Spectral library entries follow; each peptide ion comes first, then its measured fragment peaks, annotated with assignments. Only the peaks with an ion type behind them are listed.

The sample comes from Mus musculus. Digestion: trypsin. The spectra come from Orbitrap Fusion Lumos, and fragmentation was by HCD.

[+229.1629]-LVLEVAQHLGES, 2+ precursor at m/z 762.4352
982.613[918] [b7]
954.618[154] [a7]
854.554[854] [b6]
836.542[12] [b6-H2O]
826.557[32] [a6]
783.517[744] [b5]
755.523[66] [a5]
753.428[13] [p-H2O 2+]
709.913[21] [b11 2+]
701.398[15] [b11-NH3 2+]
684.449[1000] [b4]
656.454[80] [a4]
653.290[15] [y6-NH3]
652.304[11] [y6-H2O]
645.393[50] [b10 2+]
636.881[13] [b10-NH3 2+]
616.881[27] [b9 2+]
607.875[11] [b9-H2O 2+]
560.340[152] [b8 2+]
555.407[220] [b3]
551.826[35] [b8-NH3 2+]
551.335[32] [b8-H2O 2+]
542.257[90] [y5]
527.411[13] [a3]
524.246[25] [y5-H2O]
442.323[266] [b2]
437.214[35] [int HLGE]
436.229[19] [int VAQH]
414.327[28] [a2]
387.187[12] [y4-H2O]
379.209[13] [int QHL]
343.254[176] [b1]
342.202[16] [int VLE]
337.162[20] [int AQH]
315.259[79] [a1]
308.172[21] [int HLG]
300.155[22] [int EVA]
274.103[19] [y3-H2O]
266.125[21] [int QH]
251.150[141] [int HL]
238.130[15] [int QH-CO]
230.170[182] [intact tag]
223.155[88] [int HL-CO]
217.082[30] [y2-H2O]
200.103[33] [int AQ]
187.071[24] [int GE]
171.112[33] [int VA]
Chance of being right: 99%

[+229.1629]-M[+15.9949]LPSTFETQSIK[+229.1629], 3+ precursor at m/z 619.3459
1088.583[24] [b8-CH4SO]
1051.531[67] [b7]
987.534[109] [b7-CH4SO]
934.540[25] [y6]
923.493[139] [b6 isotope]
922.490[132] [b6]
916.528[35] [y6-H2O]
904.480[34] [b6-H2O]
894.495[65] [a6]
859.494[82] [b6-CH4SO isotope]
858.491[77] [b6-CH4SO]
805.497[170] [y5]
787.485[22] [y5-H2O]
775.422[407] [b5]
757.411[329] [b5-H2O]
747.426[88] [a5]
711.423[157] [b5-CH4SO]
704.450[196] [y4]
687.424[150] [y4-NH3]
686.438[45] [y4-H2O]
674.374[156] [b4]
656.364[78] [b4-H2O]
610.376[97] [b4-CH4SO]
576.392[812] [y3]
558.381[57] [y3-H2O]
523.345[24] [b3-CH4SO]
490.290[498] [b2]
489.360[452] [y2]
462.295[73] [a2]
426.291[190] [b2-CH4SO]
378.166[24] [int TFE]
377.206[243] [b1]
376.276[1000] [y1]
360.155[30] [int TFE-H2O]
343.723[39] [y4-H2O 2+]
277.118[85] [int FE]
249.123[57] [int TF]
230.170[338] [intact tag]
230.113[88] [int TQ]
221.128[61] [int TF-CO]
212.103[49] [int TQ-H2O]
185.092[51] [int PS]
167.082[40] [int PS-H2O]
120.081[738] [imm(F)]
Chance of being right: 99%

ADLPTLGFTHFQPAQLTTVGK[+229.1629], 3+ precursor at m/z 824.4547
1496.752[43] [b14]
1418.819[45] [y11]
1328.664[145] [b12]
1200.605[67] [b11]
1143.694[282] [y9]
1125.684[43] [y9-H2O]
1046.641[45] [y8]
975.604[98] [y7]
958.577[62] [y7-NH3]
847.544[211] [y6]
734.462[546] [y5]
633.414[540] [y4]
532.366[489] [y3]
514.241[44] [int THFQ]
480.245[54] [b5-H2O]
433.298[1000] [y2]
413.194[45] [int HFQ]
386.183[65] [int FTH]
376.276[465] [y1]
300.156[54] [b3]
297.156[236] [int QPA]
230.170[378] [intact tag]
159.076[45] [a2]
120.081[185] [imm(F)]
Chance of being right: 99%

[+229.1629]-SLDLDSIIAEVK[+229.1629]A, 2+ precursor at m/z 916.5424
1402.788[65] [y11]
1385.773[88] [b11]
1287.774[166] [y10]
1286.704[308] [b10]
1174.688[111] [y9]
1157.664[198] [b9]
1086.624[456] [b8]
1059.661[263] [y8]
973.541[556] [b7]
972.631[74] [y7]
955.532[220] [b7-H2O]
945.542[148] [a7]
907.538[92] [p-H2O 2+]
860.456[706] [b6]
859.545[343] [y6]
842.444[156] [b6-H2O]
832.461[111] [a6]
773.425[758] [b5]
746.461[497] [y5]
675.425[270] [y4]
658.398[148] [b4]
640.389[110] [b4-H2O]
546.381[350] [y3]
545.314[796] [b3]
447.313[689] [y2]
430.286[141] [b2]
427.255[58] [int IIAE]
402.292[74] [a2]
317.202[293] [b1]
230.170[1000] [intact tag]
Chance of being right: 99%

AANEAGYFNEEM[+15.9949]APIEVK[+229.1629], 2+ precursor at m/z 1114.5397
1707.881[21] [y13-CH4SO]
1551.794[25] [y11]
1487.794[92] [y11-CH4SO]
1404.725[31] [y10]
1340.726[113] [y10-CH4SO]
1290.681[30] [y9]
1226.683[87] [y9-CH4SO]
1161.638[39] [y8]
1143.628[18] [y8-H2O]
1097.641[145] [y8-CH4SO]
1032.596[49] [y7]
968.598[185] [y7-CH4SO]
885.561[307] [y6]
867.551[19] [y6-H2O]
814.524[1000] [y5]
796.514[51] [y5-H2O]
717.471[52] [y4]
677.291[21] [b7]
660.263[39] [b7-NH3]
604.387[319] [y3]
586.377[60] [y3-H2O]
520.171[14] [int NEEM[+15.9949]]
514.226[24] [b6]
497.199[27] [b6-NH3]
475.344[315] [y2]
457.204[16] [b5]
439.256[24] [int PIEV]
411.224[17] [int APIE]
391.161[25] [int FNE]
386.167[52] [b4]
376.276[398] [y1]
373.136[25] [int NEE]
372.152[26] [int NEAG]
369.141[59] [b4-NH3]
368.158[26] [b4-H2O]
358.172[15] [a4]
355.125[32] [int NEE-H2O]
340.187[63] [int PIE]
315.130[102] [int ANE]
311.137[18] [int YF]
297.119[56] [int ANE-H2O]
292.129[34] [int AGY]
283.142[25] [int YF-CO]
277.085[15] [int EM[+15.9949]]
262.119[28] [int FN]
258.108[17] [int EAG]
257.124[56] [b3]
244.093[130] [int NE]
230.170[128] [intact tag]
226.082[46] [int NE-H2O]
216.098[26] [int NE-CO]
211.144[16] [int PI]
186.087[24] [int AN]
183.149[37] [int PI-CO]
143.081[26] [b2]
136.076[75] [imm(Y)]
120.081[42] [imm(F)]
Chance of being right: 99%